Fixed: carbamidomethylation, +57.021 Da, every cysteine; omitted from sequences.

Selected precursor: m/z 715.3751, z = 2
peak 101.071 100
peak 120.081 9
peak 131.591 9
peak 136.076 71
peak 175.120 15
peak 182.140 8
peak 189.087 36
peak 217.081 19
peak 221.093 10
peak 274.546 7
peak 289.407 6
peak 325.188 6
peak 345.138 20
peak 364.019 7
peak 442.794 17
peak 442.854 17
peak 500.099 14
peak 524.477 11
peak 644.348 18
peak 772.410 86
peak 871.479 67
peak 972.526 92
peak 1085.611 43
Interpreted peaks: y1 = 175.120, y6 = 644.348, y7 = 772.410, y8 = 871.479, y9 = 972.526, y10 = 1085.611, b2 = 217.081, b3 = 345.138, a2 = 189.087, imm Q = 101.071
Call: SEQLTVQANNGIR
Probability: 0.99
Chemical formula: C58H100N20O22 | Theoretical neutral mass: 1428.7321 Da | Precursor error: +2.5 ppm | Backbone bonds with an ion: 7 of 12 | Source protein: HTH cro/C1-type domain-containing protein (HMPREF9195_02266, A0AA87TE20) | Precursor neutral mass: 1428.736 Da | Order not fixed by the main ion series: S1-E2, A8-I12

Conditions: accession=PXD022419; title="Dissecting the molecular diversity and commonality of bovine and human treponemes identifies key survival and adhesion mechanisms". Experimental condition: material: cell pellet. The protease here was trypsin. Acquisition instrument: Q Exactive.